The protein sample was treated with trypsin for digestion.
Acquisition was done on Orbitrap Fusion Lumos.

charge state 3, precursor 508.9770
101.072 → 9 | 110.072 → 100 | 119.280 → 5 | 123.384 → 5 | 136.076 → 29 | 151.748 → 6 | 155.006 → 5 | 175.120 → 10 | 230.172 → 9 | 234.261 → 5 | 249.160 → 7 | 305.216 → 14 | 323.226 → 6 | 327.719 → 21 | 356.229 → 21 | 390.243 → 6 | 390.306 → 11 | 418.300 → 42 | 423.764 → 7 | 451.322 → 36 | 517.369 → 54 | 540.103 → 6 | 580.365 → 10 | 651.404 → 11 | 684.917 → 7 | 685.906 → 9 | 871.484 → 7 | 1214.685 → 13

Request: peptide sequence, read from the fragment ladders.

Charge 3+ and m/z 508.9770 put the neutral mass of the precursor at 1523.909 Da.

Here is the y series, read from the C-terminus and starting from water plus a proton (19.018):
y1 451.322: +432.304 = K(+304.21)
y2 580.365: +129.043 = E
y3 651.404: +71.039 = A
y5 871.484: +220.080 = a gap that fits G + Y (order open)
Intact peptide (MH+) less the final y ion: 653.43 = residues left unassigned

From the N-terminus, the b series, with one proton (1.007) as its origin:
b1 418.300: +417.293 = L/I with the terminal +304.21
b2 517.369: +99.069 = V

Joining the ladders at b 517.369 and y 871.484: 137.07 = H

Reading, N- to C-terminus: (+304.21)-LVH[220.080]AEK(+304.21) (unresolved stretches are given as masses). Each L may be isoleucine.

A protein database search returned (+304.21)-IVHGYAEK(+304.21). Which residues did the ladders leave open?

GY accounts for the 220.080 gap (calc. 220.085).
Whole peptide: calculated 1523.896 Da, measured 1523.909.

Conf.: 99%
Fragment matches: [(451.322, "y1"), (580.365, "y2"), (651.404, "y3"), (871.484, "y5"), (418.300, "b1"), (517.369, "b2"), (327.719, "b3++"), (356.229, "b4++"), (390.306, "a1"), (110.072, "imm(H)"), (136.076, "imm(Y)"), (305.216, "whole tag")]